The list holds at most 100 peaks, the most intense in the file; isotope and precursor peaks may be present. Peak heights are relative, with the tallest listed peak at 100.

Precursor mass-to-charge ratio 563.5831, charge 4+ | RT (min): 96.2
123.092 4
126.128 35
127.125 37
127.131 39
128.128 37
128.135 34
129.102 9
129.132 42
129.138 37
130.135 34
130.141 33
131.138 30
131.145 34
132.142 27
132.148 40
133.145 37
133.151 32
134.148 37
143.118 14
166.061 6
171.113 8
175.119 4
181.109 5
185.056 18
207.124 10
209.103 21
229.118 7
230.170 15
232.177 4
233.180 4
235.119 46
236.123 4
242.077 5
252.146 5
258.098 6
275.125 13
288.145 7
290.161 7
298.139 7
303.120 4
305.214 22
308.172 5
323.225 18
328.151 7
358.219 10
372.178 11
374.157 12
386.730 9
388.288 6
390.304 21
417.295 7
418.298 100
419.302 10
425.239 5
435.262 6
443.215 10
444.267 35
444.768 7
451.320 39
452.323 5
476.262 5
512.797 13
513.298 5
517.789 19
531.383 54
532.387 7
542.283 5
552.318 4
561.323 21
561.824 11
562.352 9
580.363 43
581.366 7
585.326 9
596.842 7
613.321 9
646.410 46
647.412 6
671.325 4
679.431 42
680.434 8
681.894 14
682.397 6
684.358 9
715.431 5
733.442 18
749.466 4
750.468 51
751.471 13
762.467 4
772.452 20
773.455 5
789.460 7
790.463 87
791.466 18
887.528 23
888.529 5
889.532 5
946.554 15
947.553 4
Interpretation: (+304.21)-LIDSGVGLAPHHAVEK(+304.21) (confident, 99%)
Theoretical neutral mass: 2250.2981 Da
Error: +2.3 ppm
Share of listed intensity explained: 86%
Source protein: Lysine-specific demethylase 5A (Kdm5a, Q3UXZ9)
Position in protein: 925-940
Organism: Mus musculus
Measured neutral mass: 2250.303 Da
Residues whose order the peaks leave open: none
Fragment ions:
418.298	b1
790.463	b5
531.383	b2
750.468	y4
235.119	internal PH
646.410	b3
580.363	y2
679.431	y3
129.132	reporter ion
132.148	reporter ion
451.320	y1
127.131	reporter ion
134.148	reporter ion
129.138	reporter ion
128.128	reporter ion
133.145	reporter ion
127.125	reporter ion
444.267	y5++
126.128	reporter ion
128.135	reporter ion
130.135	reporter ion
131.145	reporter ion
130.141	reporter ion
133.151	reporter ion
131.138	reporter ion
132.142	reporter ion
887.528	y5
305.214	cleaved tag
561.323	y7++
209.103	internal HA
390.304	a1
772.452	b5-H2O
791.466	b5 isotope
733.442	b4
946.554	b7
143.118	internal GL-CO
681.894	y10++
275.125	internal HH
512.797	y6++
751.471	y4 isotope
561.824	y7++ isotope
372.178	internal PHH
419.302	b1 isotope
207.124	internal PH-CO
443.215	internal APHH
562.352	y2-H2O
171.113	internal GL
680.434	y3 isotope
532.387	b2 isotope
444.768	y5++ isotope
229.118	internal ID
581.366	y2 isotope
596.842	y8++
647.412	b3 isotope
682.397	y10++ isotope
435.262	y5-H2O++
773.455	b5-H2O isotope
542.283	internal PHHAV
715.431	b4-H2O
513.298	y6++ isotope
889.532	b6
452.323	y1 isotope
308.172	internal HAV
888.529	y5 isotope
181.109	internal HA-CO
236.123	internal PH isotope
762.467	a5
671.325	internal PHHAVE
552.318	y7-H2O++
947.553	b7 isotope

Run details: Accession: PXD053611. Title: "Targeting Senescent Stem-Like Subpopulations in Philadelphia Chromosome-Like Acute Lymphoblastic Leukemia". This one is from Mus musculus. The study looks for mechanisms of therapeutic escape in CRLF2-rearranged Ph-like acute lymphoblastic leukemia patient-derived xenografts treated in vivo with the JAK inhibitor ruxolitinib. Leukemia cells harvested at five treatment timepoints from two xenograft models were combined in one TMT16 phosphoproteomics pool. The pool was fractionated, and each run is one fraction. The sample: run type: fraction series; material: leukemia cells from xenograft; health: CRLF2-rearranged Ph-like B-cell acute lymphoblastic leukemia; treatment: ruxolitinib in vivo; extract: TiO2 phosphopeptide enrichment; mixed channels: ruxolitinib 0, 3, 7, 28, 56 days in two xenograft models; fraction: 18. Peptides were produced with trypsin as the protease. Acquisition: HCD on Q Exactive HF.